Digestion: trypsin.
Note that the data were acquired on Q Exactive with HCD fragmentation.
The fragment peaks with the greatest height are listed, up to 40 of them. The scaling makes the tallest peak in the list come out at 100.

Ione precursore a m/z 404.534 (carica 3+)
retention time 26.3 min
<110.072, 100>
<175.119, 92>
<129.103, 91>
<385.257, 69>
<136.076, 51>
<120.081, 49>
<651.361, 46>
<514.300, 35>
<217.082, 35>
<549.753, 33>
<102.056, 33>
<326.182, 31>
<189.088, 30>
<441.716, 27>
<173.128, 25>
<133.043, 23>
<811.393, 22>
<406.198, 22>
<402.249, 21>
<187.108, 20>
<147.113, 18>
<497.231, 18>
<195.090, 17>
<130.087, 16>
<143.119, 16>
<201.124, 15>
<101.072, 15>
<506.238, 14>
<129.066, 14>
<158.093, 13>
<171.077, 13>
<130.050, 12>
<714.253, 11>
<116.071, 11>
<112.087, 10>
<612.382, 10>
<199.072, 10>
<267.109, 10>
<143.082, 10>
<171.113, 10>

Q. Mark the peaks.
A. 102.056 is Imm-E | 110.072 is Imm-H | 112.087 is Imm-R-NH3 | 133.043 is Imm-C(cam) | 158.093 is y1-NH3 | 173.128 is a2 | 175.119 is y1 | 189.088 is SE-CO internal | 199.072 is SE-H2O internal | 201.124 is b2 | 217.082 is SE internal | 267.109 is HE internal | 326.182 is y5++ | 385.257 is y3 | 406.198 is y6++ | 441.716 is y7++ | 497.231 is y8-H2O++ | 506.238 is y8++ | 514.300 is y4 | 549.753 is y9++ | 651.361 is y5 | 811.393 is y6

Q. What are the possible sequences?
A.
- LSEAC(+57.02)HEPLR [firm]

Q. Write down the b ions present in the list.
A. b2.

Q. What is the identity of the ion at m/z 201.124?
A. m/z 201.124 is assigned as b2, that is, the first 2 residues (LS), charge 1+.

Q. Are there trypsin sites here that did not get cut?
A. No missed cleavages.